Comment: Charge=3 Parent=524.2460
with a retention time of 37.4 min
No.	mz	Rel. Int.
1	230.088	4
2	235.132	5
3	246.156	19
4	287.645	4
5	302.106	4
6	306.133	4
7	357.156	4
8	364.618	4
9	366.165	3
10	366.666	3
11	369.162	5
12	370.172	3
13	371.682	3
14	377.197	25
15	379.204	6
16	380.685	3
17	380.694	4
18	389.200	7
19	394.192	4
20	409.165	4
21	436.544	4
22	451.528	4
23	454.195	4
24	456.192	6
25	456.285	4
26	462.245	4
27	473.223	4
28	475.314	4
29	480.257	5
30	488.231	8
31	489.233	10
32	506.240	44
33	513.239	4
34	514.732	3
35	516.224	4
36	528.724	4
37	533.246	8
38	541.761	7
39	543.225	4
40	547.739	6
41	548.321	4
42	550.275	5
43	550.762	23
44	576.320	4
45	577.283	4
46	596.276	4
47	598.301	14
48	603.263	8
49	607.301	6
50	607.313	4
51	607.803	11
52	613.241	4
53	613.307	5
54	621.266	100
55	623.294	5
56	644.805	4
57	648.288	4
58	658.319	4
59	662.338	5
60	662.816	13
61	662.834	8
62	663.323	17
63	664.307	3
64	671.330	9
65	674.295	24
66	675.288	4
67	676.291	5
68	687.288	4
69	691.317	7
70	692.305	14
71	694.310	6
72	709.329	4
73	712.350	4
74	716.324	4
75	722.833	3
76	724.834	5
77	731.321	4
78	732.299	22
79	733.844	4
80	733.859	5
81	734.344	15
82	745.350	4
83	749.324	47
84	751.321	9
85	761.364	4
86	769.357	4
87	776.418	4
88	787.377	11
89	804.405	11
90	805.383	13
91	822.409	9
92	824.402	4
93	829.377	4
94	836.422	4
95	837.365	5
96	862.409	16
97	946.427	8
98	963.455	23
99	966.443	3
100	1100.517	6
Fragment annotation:
mz,ion
246.156,y2
377.197,y3
506.240,y4
621.266,y5
749.324,y6
862.409,y7
963.455,y8
1100.517,y9
550.762,y9++
607.301,y10++
671.330,y11++
709.329,b6
822.409,b7
488.231,y4-H2O
731.321,y6-H2O
732.299,y6-NH3
366.165,y6-H2O++
946.427,y8-NH3
473.223,y8-H2O++
541.761,y9-H2O++
598.301,y10-H2O++
662.816,y11-NH3++
454.195,b4-NH3
691.317,b6-H2O
692.305,b6-NH3
804.405,b7-H2O
805.383,b7-NH3
480.257,QIHT internal
663.323,y11-NH3++ M+1
Possible peptides:
1. DNQIHTLQDEMAR | 0.99
Chemical formula: C63H103N21O24S
Monoisotopic mass: 1569.7206 Da
Bonds covered: 10 of 12
Measured neutral mass: 1569.716 Da
Residues whose order the peaks leave open: D1-N2, A12-R13

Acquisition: The sample was prepared from Adineta vaga. Conditions of this sample: material: whole animal soluble protein extract. Digestion protease: trypsin. Source instrument: timsTOF Pro.